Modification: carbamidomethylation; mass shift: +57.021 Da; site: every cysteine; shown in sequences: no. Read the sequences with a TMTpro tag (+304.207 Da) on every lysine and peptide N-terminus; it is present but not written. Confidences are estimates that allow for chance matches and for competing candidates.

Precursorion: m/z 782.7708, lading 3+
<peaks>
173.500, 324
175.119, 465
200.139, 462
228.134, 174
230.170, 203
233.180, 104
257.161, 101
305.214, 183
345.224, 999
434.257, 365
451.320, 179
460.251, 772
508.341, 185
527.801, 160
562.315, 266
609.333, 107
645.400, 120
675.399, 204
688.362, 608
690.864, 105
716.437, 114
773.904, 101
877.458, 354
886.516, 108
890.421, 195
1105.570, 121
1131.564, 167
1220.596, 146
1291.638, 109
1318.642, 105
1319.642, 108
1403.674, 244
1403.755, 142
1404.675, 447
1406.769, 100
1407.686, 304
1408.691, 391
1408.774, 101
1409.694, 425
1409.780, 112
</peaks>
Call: ALLNNSHYYHLAHGK
How sure: 0.90
Modifications: only the fixed ones; Precursor error: +0.7 ppm; Intensity explained: 12%; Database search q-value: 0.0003; Organism: Rattus norvegicus; Observed mass: 2345.291 Da
Peak labels:
<peaks>
173.500, 324 unknown
175.119, 465 unknown
200.139, 462 unknown
228.134, 174 unknown
230.170, 203 unknown
233.180, 104 unknown
257.161, 101 unknown
305.214, 183 intact tag
345.224, 999 unknown
434.257, 365 unknown
451.320, 179 y1
460.251, 772 unknown
508.341, 185 y2
527.801, 160 b7^2+
562.315, 266 unknown
609.333, 107 b8^2+
645.400, 120 y3
675.399, 204 unknown
688.362, 608 unknown
690.864, 105 b9^2+
716.437, 114 y4
773.904, 101 unknown
877.458, 354 unknown
886.516, 108 unknown
890.421, 195 unknown
1105.570, 121 unknown
1131.564, 167 unknown
1220.596, 146 unknown
1291.638, 109 unknown
1318.642, 105 unknown
1319.642, 108 unknown
1403.674, 244 unknown
1403.755, 142 unknown
1404.675, 447 unknown
1406.769, 100 unknown
1407.686, 304 unknown
1408.691, 391 unknown
1408.774, 101 unknown
1409.694, 425 unknown
1409.780, 112 unknown
</peaks>

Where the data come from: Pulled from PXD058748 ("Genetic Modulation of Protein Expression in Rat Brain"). Material from Rattus norvegicus was analysed. Experimental condition: material: whole brain. Proteins were cut into peptides with trypsin. Instrument: Orbitrap Fusion; fragmentation: HCD.